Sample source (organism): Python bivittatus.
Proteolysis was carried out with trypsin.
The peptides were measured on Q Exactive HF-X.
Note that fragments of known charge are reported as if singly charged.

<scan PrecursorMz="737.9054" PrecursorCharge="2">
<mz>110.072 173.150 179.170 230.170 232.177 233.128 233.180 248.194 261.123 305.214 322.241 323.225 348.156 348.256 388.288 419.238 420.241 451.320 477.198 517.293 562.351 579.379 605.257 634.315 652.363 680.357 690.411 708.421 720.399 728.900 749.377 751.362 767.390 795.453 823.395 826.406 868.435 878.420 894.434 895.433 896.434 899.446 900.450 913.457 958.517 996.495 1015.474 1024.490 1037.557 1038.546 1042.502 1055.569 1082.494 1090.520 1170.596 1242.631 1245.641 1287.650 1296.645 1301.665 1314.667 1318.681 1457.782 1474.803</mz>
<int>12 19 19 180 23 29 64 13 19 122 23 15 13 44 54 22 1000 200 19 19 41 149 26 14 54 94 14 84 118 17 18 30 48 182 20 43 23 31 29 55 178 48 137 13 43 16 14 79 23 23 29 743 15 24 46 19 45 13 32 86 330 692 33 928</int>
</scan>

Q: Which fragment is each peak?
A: 451.32 -> y1 | 579.38 -> y2 | 708.42 -> y3 | 795.45 -> y4 | 958.52 -> y5 | 1055.57 -> y6 | 420.24 -> b1 | 517.29 -> b2 | 680.36 -> b3 | 767.39 -> b4 | 896.43 -> b5 | 1024.49 -> b6 | 562.35 -> y2-NH3 | 690.41 -> y3-H2O | 1037.56 -> y6-H2O | 1038.55 -> y6-NH3 | 749.38 -> b4-H2O | 878.42 -> b5-H2O | 652.36 -> a3 | 868.44 -> a5 | 996.50 -> a6 | 728.90 -> precursor-H2O²⁺ | 1474.80 -> precursor | 233.13 -> PY-CO internal | 261.12 -> PY internal | 348.16 -> PYS internal | 477.20 -> PYSE internal | 605.26 -> PYSEQ internal | 305.21 -> cleaved tag

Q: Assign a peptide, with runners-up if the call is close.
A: (+304.21)-DPYSEQK(+304.21)
Probability: 99%

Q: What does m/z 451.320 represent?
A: m/z 451.320 is due to y1, that is, the last residue (K), charge 1+.

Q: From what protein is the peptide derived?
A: Plectin isoform X1 (LOC103048428, A0A9F3QTW4), residues 3782 to 3788.